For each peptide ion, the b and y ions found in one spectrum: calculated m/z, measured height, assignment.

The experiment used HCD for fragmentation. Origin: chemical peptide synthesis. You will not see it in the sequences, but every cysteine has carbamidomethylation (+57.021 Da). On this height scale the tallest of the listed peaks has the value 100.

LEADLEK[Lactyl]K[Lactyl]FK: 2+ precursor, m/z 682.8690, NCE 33
BEGIN PEAKS
147.113 [17] = y1
243.134 [99] = b2
294.181 [16] = y2
314.171 [10] = b3
429.198 [15] = b4
468.774 [4] = y6(2+)
494.297 [46] = y3
542.282 [2] = b5
694.413 [51] = y4
823.456 [46] = y5
936.540 [39] = y6
1051.567 [39] = y7
1122.604 [100] = y8
1251.647 [21] = y9
END PEAKS

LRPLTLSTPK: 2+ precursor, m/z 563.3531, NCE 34
BEGIN PEAKS
147.113 [23] = y1
244.166 [100] = y2
270.192 [17] = b2
345.213 [6] = y3
347.734 [2] = b6(2+)
480.329 [2] = b4
506.811 [2] = y9(2+)
581.377 [7] = b5
646.377 [2] = y6
694.461 [12] = b6
781.493 [14] = b7
856.514 [19] = y8
882.541 [48] = b8
END PEAKS

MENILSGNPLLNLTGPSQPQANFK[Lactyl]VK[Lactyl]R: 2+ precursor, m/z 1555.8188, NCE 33
BEGIN PEAKS
175.119 [31] = y1
261.090 [19] = b2
375.133 [38] = b3
375.235 [21] = y2
488.217 [25] = b4
821.488 [16] = y5
1231.679 [100] = y9
1543.823 [34] = y12
1600.844 [58] = y13
1701.892 [25] = y14
END PEAKS

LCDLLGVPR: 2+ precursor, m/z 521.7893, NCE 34
BEGIN PEAKS
175.119 [100] = y1
271.176 [6] = y5(2+)
272.172 [25] = y2
274.122 [16] = b2
389.149 [31] = b3
428.262 [61] = y4
541.346 [29] = y5
654.430 [22] = y6
769.457 [38] = y7
END PEAKS

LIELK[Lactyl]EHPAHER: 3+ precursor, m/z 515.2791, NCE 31
BEGIN PEAKS
175.119 [100] = y1
221.114 [3] = y3(2+)
227.175 [27] = b2
304.162 [4] = y2
305.159 [4] = y5(2+)
373.688 [2] = y6(2+)
438.210 [10] = y7(2+)
441.220 [7] = y3
512.258 [3] = y4
538.268 [22] = y8(2+)
594.810 [13] = y9(2+)
609.310 [50] = y5
659.331 [45] = y10(2+)
715.873 [12] = y11(2+)
746.369 [24] = y6
875.412 [10] = y7
1075.528 [1] = y8
END PEAKS

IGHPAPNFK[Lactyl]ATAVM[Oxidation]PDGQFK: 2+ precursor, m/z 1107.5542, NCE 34
BEGIN PEAKS
147.113 [10] = y1
308.172 [100] = b3
405.224 [11] = b4
476.262 [63] = b5
479.261 [33] = y4
691.341 [76] = y6
1008.482 [18] = y9
1109.530 [14] = y10
1376.732 [16] = b13
1523.767 [14] = b14
1738.847 [14] = y15
END PEAKS

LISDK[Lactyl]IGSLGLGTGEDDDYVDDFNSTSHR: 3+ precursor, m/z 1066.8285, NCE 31
BEGIN PEAKS
175.119 [22] = y1
200.109 [1] = y3(2+)
227.175 [47] = b2
312.178 [15] = y2
314.207 [19] = b3
351.170 [4] = y6(2+)
399.210 [23] = y3
424.704 [9] = y7(2+)
429.234 [23] = b4
482.218 [6] = y8(2+)
528.800 [2] = b10(2+)
539.731 [6] = y9(2+)
587.290 [18] = y5
589.265 [2] = y10(2+)
629.350 [43] = b5
670.797 [2] = y11(2+)
701.333 [17] = y6
728.310 [4] = y12(2+)
742.435 [12] = b6
799.456 [2] = b7
848.401 [30] = y7
872.436 [2] = b17(2+)
886.488 [3] = b8
936.369 [7] = y16(2+)
963.428 [37] = y8
986.893 [4] = y17(2+)
999.572 [2] = b9
1015.404 [22] = y18(2+)
1056.594 [6] = b10
1071.946 [14] = y19(2+)
1078.455 [65] = y9
1100.457 [37] = y20(2+)
1156.999 [16] = y21(2+)
1177.523 [23] = y10
1200.515 [18] = y22(2+)
1226.699 [2] = b12
1229.026 [100] = y23(2+)
1285.568 [19] = y24(2+)
1306.598 [1] = b24(2+)
1340.587 [10] = y11
1385.626 [9] = y25(2+)
1444.154 [18] = b27(2+)
1455.614 [13] = y12
1486.655 [26] = y27(2+)
1570.641 [9] = y13
1685.667 [4] = y14
1871.731 [3] = y16
1972.779 [2] = y17
END PEAKS

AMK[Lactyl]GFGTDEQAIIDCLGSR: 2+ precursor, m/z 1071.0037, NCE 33
BEGIN PEAKS
175.119 [51] = y1
203.085 [18] = b2
262.151 [18] = y2
319.172 [70] = y3
403.201 [100] = b3
432.257 [38] = y4
460.222 [34] = b4
607.291 [8] = b5
1208.525 [9] = b11
1534.717 [44] = y14
1738.807 [33] = y16
END PEAKS

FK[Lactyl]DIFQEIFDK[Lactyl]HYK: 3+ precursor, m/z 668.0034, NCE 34
BEGIN PEAKS
147.113 [13] = y1
310.176 [23] = y2
348.192 [39] = b2
362.189 [4] = b5(2+)
381.693 [4] = y5(2+)
447.235 [37] = y3
455.227 [13] = y6(2+)
463.219 [96] = b3
511.769 [4] = y7(2+)
576.303 [66] = b4
640.320 [3] = y9(2+)
647.351 [43] = y4
713.854 [8] = y10(2+)
723.371 [26] = b5
762.378 [46] = y5
851.430 [9] = b6
909.446 [100] = y6
980.472 [10] = b7
1022.531 [39] = y7
1151.573 [37] = y8
1279.632 [6] = y9
1426.700 [6] = y10
END PEAKS